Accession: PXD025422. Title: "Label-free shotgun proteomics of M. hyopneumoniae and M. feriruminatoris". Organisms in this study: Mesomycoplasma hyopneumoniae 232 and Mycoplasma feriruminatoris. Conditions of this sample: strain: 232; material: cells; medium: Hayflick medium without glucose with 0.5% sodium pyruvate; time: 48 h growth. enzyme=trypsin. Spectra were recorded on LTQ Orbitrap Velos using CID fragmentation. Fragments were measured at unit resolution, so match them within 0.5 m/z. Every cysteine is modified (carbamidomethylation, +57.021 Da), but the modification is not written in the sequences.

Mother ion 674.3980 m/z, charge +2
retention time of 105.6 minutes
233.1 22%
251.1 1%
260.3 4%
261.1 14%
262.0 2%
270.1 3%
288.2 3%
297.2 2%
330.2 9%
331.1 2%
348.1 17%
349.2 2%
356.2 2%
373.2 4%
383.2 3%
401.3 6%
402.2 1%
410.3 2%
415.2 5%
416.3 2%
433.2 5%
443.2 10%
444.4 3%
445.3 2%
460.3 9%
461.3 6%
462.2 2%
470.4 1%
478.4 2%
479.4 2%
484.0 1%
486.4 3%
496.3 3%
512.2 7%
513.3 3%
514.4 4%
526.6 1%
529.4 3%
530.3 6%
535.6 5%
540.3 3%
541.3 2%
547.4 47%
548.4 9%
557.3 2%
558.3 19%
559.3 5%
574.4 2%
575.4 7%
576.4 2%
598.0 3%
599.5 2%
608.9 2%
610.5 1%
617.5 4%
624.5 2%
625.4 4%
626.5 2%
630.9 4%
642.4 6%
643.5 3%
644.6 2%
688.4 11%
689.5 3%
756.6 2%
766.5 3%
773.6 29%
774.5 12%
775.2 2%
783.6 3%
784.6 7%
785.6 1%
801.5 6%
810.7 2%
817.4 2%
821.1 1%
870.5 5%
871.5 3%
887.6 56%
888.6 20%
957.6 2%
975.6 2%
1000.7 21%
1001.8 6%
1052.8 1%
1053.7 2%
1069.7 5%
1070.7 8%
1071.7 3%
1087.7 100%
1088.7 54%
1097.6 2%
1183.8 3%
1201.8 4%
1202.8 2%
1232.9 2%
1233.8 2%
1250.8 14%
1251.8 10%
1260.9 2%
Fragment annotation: 260.3 is y2 +LK, 373.2 is y3 +L, 460.3 is y4 +S, 547.4 is y5 +S, 773.6 is y7 +LI, 887.6 is y8 +N, 1000.7 is y9 +L, 1087.7 is y10 +S, 1250.8 is y11 +Y, 261.1 is b2 +PY, 348.1 is b3 +S, 575.4 is b5 +LN, 688.4 is b6 +L, 801.5 is b7 +I, 975.6 is b9 +SS, 1201.8 is b11 +LL, 529.4 is y5-H2O, 530.3 is y5-NH3, 642.4 is y6-H2O, 756.6 is y7-NH3, 1069.7 is y10-H2O, 1232.9 is y11-H2O, 330.2 is b3-H2O, 443.2 is b4-H2O, 557.3 is b5-H2O, 558.3 is b5-NH3, 783.6 is b7-H2O, 1183.8 is b11-H2O, 233.1 is a2, 433.2 is a4, 548.4 is y5 M+1, 559.3 is b5-NH3 M+1, 576.4 is b5 M+1, 689.5 is b6 M+1, 774.5 is y7 M+1, 1001.8 is y9 M+1, 1202.8 is b11 M+1, 1251.8 is y11 M+1
Match: PYSLNLISSLLK
Probability: 99%
Modified residues: none
Calculated mass: 1346.7810 Da
Share of listed intensity explained: 67%
Bonds covered: 11 of 11
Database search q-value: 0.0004
Protein match: phenylalanine--tRNA ligase (pheS, Q601U5)
Taxon: Mesomycoplasma hyopneumoniae
Neutral mass: 1346.781 Da